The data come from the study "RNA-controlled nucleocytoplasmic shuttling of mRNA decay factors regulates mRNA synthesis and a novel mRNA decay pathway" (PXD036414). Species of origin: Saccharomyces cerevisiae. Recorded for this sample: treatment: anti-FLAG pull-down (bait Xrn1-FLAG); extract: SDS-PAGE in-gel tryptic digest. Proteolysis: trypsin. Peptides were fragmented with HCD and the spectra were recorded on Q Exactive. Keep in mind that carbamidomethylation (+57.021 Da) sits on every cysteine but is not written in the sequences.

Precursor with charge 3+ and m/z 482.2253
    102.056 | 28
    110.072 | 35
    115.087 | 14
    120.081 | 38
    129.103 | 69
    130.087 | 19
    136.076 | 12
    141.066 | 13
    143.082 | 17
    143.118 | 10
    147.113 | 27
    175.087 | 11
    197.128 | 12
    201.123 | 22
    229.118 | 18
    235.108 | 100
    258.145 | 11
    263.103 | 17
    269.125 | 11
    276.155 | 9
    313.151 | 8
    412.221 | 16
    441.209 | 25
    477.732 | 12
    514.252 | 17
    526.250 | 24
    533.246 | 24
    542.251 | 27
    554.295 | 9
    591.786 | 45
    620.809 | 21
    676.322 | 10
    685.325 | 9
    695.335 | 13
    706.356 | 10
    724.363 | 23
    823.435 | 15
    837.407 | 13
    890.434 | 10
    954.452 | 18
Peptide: DFVENADKYSEK, probability 99%
Theoretical neutral mass: 1443.6518 Da; Matched intensity: 62%; Taxon: Saccharomyces cerevisiae; Order taken from the database: D1-F2, N5-K8, Y9-S10
Fragment annotation: Imm-E (102.056), Imm-F (120.081), y1-H2O (129.103), y1-NH3 (130.087), Imm-Y (136.076), y1 (147.113), int. VE-CO (201.123), int. VE (229.118), a2 (235.108), y2-H2O (258.145), b2 (263.103), y2 (276.155), y8 2+ (477.732), y4 (526.250), y9-H2O 2+ (533.246), y9 2+ (542.251), y10 2+ (591.786), y8 (954.452)